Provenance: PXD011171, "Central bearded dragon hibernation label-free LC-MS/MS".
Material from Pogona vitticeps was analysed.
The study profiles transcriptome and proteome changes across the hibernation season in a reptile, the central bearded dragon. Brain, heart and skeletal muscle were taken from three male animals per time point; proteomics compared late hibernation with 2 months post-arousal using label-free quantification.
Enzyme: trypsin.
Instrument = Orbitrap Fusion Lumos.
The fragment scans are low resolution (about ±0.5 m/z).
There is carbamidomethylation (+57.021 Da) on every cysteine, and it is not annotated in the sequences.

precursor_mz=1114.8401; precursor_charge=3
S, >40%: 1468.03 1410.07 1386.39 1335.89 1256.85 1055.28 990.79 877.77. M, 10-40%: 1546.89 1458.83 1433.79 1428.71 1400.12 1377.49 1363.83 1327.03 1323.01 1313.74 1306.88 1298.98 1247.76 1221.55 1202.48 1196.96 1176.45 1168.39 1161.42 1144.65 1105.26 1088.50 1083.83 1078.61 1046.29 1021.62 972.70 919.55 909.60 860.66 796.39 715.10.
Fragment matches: {"715.10": "y11++", "877.77": "y14++", "990.79": "y16++", "1055.28": "y17++", "1176.45": "y19++", "1247.76": "y20-H2O++", "1256.85": "y20++", "1313.74": "y10+", "1335.89": "y22++ or b23++", "1386.39": "y23++", "1400.12": "b24++", "1428.71": "y11+", "1458.83": "y24-H2O++", "1468.03": "y24++"}
Likeliest peptide: SSSFYTGTCQDEPEPLDDWNRIAELQQR, 90%
PTMs: only the fixed ones | Precursor mass error: +2.7 ppm | Backbone bonds with an ion: 10 of 27 | Organism: Pogona vitticeps